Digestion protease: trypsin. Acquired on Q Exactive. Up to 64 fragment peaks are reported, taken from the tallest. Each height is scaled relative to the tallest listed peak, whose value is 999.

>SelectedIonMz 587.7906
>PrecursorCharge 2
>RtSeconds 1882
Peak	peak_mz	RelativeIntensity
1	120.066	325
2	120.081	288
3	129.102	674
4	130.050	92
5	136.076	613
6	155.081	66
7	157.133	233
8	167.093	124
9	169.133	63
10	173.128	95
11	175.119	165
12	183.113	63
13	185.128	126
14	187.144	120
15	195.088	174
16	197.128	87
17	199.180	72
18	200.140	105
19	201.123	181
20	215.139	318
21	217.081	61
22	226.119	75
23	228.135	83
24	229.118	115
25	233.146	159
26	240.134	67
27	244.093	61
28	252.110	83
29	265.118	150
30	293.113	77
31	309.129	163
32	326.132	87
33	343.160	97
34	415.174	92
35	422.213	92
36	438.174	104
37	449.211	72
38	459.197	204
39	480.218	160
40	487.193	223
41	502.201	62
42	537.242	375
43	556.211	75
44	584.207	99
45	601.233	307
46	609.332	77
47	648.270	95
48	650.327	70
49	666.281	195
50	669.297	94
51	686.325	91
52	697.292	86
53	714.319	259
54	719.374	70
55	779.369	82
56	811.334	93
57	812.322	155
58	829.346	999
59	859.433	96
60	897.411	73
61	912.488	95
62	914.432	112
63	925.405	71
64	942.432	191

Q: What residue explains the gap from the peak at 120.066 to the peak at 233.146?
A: Peak-to-peak difference 113.080; matches leucine or isoleucine (L/I), residue mass 113.084.

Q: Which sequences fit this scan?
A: YEGHNIDILT
Reliability: 99%

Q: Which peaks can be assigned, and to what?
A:
b7: 829.346
imm. Y: 136.076
y1: 120.066
y2-H2O: 215.139
b5: 601.233
b6: 714.319
b4: 487.193
a4: 459.197
b8: 942.432
internal ID-CO: 201.123
internal GH: 195.088
internal GHN: 309.129
internal HNID: 480.218
y2: 233.146
b7-NH3: 812.322
a2: 265.118
internal GH-CO: 167.093
internal ID: 229.118
a8: 914.432
internal NI-CO: 200.140
internal EGHN: 438.174
b5-NH3: 584.207
internal NID: 343.160
b7-H2O: 811.334
b7 2+: 415.174
internal GHNI: 422.213
a6: 686.325
b6-NH3: 697.292
internal NI: 228.135
internal HN: 252.110
b2: 293.113
b8-NH3: 925.405

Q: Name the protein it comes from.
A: UTP--glucose-1-phosphate uridylyltransferase (AA0117_g7352, A0A177DF97, Alternaria alternata), residues 194 to 203; it is shared, with other genes numbering 1.

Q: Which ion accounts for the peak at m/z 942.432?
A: m/z 942.432 represents b8, namely the first 8 residues (YEGHNIDI), charge 1+.

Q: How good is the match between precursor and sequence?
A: With a calculated m/z of 587.7906, the error comes to 0.0 ppm.

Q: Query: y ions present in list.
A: y1 and y2.